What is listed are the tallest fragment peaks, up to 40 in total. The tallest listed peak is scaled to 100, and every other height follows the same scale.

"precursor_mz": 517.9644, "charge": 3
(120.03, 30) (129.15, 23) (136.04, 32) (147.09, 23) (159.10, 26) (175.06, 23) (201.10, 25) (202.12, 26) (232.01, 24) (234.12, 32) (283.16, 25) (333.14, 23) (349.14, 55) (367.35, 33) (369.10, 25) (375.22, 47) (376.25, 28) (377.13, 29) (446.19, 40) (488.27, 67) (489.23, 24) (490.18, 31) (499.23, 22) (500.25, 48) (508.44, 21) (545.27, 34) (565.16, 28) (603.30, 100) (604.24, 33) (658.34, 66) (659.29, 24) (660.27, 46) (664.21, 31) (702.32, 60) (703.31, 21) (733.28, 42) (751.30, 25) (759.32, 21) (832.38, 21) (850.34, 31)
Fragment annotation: 175.06 [y1], 283.16 [b5++], 367.35 [b7-H2O++], 375.22 [y3], 488.27 [y4], 489.23 [y4 isotope], 565.16 [b5], 603.30 [y5], 604.24 [y5 isotope], 664.21 [b6], 702.32 [y6], 703.31 [y6 isotope], 751.30 [b7], 832.38 [b8-H2O], 850.34 [b8]
Interpretation: (+57.02)-VPVPDVSVVDLTVR [low, 45%]; alternatively VPVPD(+57.02)VSVVDLTVR [very low, 20%]; alternatively something unlisted [very low, 35%]
Localization is not certain.

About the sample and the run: The sample was taken from Exaiptasia diaphana. The protein sample was treated with trypsin for digestion. Which instrument and fragmentation? Orbitrap Fusion Lumos and HCD. Fragment masses are of low resolution, good to about 0.5 m/z.